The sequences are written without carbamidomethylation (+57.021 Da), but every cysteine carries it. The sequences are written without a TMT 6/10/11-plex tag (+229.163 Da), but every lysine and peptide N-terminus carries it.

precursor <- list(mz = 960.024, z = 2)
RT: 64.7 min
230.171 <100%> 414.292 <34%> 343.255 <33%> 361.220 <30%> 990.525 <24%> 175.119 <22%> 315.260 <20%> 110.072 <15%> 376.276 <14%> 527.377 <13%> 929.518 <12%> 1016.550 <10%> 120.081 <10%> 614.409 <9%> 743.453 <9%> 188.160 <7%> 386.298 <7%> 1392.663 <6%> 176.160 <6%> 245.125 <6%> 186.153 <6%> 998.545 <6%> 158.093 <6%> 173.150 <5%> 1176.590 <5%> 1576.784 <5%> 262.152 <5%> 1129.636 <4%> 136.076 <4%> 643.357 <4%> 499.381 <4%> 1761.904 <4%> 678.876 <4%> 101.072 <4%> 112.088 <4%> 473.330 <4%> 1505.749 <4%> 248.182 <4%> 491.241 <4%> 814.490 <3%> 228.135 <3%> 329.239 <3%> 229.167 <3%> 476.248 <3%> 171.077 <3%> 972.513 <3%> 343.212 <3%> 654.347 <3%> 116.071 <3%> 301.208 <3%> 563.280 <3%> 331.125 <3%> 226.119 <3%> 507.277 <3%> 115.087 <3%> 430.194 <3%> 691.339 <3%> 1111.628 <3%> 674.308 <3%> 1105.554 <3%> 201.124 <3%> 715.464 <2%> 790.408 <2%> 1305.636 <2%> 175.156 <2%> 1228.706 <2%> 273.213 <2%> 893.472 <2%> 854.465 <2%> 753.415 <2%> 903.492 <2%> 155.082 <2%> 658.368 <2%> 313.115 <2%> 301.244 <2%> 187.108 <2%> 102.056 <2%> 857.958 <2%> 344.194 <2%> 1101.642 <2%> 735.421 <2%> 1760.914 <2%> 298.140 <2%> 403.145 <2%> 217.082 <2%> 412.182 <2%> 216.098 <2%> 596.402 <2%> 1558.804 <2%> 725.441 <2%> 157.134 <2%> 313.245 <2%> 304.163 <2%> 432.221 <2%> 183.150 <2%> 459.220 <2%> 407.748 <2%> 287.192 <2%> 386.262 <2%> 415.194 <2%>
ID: LALSEADSLVQSDVSR (confidence 99%)
Chemical formula: C78[13C]4H140N21[15N]O30
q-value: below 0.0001
Source protein: Mitochondrial import inner membrane translocase subunit Tim29 (Timm29, Q8BGX2)
Position in protein: 251-266
Precursor neutral mass: 1918.033 Da
Residues whose order the peaks leave open: none
Explained peaks: 175.119 (y1); 262.152 (y2); 361.220 (y3); 476.248 (y4); 563.280 (y5); 691.339 (y6); 790.408 (y7); 903.492 (y8); 990.525 (y9); 1105.554 (y10); 1176.590 (y11); 1305.636 (y12); 1392.663 (y13); 1505.749 (y14); 1576.784 (y15); 343.255 (b1); 414.292 (b2); 527.377 (b3); 614.409 (b4); 743.453 (b5); 814.490 (b6); 929.518 (b7); 1016.550 (b8); 1129.636 (b9); 1228.706 (b10); 158.093 (y1-NH3); 245.125 (y2-NH3); 343.212 (y3-H2O); 344.194 (y3-NH3); 459.220 (y4-NH3); 674.308 (y6-NH3); 972.513 (y9-H2O); 596.402 (b4-H2O); 725.441 (b5-H2O); 998.545 (b8-H2O); 1111.628 (b9-H2O); 315.260 (a1); 386.298 (a2); 499.381 (a3); 1101.642 (a9); 187.108 (internal VS); 201.124 (internal LS); 216.098 (internal QS); 217.082 (internal SE); 228.135 (internal VQ); 313.115 (internal QSD-H2O); 331.125 (internal QSD); 403.145 (internal SEAD); 430.194 (internal VQSD); 101.072 (Imm-Q); 102.056 (Imm-E); 112.088 (Imm-R-NH3); 230.171 (whole tag)

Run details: In terms of species, the sample is from Mus musculus. Cleavage enzyme: trypsin. Instrument for these spectra: Q Exactive HF.